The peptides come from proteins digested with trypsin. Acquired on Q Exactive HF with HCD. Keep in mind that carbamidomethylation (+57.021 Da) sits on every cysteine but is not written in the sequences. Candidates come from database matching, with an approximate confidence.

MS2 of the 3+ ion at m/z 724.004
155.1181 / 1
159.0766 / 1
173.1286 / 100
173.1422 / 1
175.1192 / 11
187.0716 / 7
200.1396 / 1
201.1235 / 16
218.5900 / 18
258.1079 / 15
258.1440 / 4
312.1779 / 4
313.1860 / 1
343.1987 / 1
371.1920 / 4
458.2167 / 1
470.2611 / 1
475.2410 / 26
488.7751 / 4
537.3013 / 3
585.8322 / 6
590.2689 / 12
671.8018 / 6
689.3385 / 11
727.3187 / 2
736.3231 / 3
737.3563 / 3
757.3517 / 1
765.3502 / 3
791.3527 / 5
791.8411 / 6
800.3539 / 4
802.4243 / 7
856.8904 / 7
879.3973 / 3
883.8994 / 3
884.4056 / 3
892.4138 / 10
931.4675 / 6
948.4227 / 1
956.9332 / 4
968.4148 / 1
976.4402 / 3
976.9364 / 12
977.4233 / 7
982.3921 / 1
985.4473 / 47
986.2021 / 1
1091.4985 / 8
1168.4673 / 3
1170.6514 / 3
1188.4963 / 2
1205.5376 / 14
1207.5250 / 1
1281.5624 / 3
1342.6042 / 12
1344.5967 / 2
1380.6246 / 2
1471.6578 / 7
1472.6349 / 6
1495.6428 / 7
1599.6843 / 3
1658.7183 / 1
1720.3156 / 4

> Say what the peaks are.
159.0766 = int(GE-CO), 173.1286 = a2, 175.1192 = y1, 187.0716 = int(GE), 201.1235 = b2, 258.1079 = int(QE), 258.1440 = b3, 312.1779 = y2, 313.1860 = int(ALQ), 371.1920 = int(LQE), 475.2410 = y3, 590.2689 = y4, 671.8018 = y10++, 689.3385 = y5, 727.3187 = y11-H2O++, 736.3231 = y11++, 791.3527 = y12-H2O++, 791.8411 = y12-NH3++, 800.3539 = y12++, 802.4243 = y6, 856.8904 = y13++, 883.8994 = y14-NH3++, 884.4056 = y14-NH3++ M+1, 892.4138 = y14++, 931.4675 = y7, 948.4227 = y15-NH3++, 956.9332 = y15++, 976.4402 = y16-H2O++, 976.9364 = y16-NH3++, 985.4473 = y16++, 1091.4985 = y8, 1205.5376 = y9, 1342.6042 = y10, 1599.6843 = y12

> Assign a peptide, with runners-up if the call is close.
TVGEALQEHNCEIVDYHR (0.99)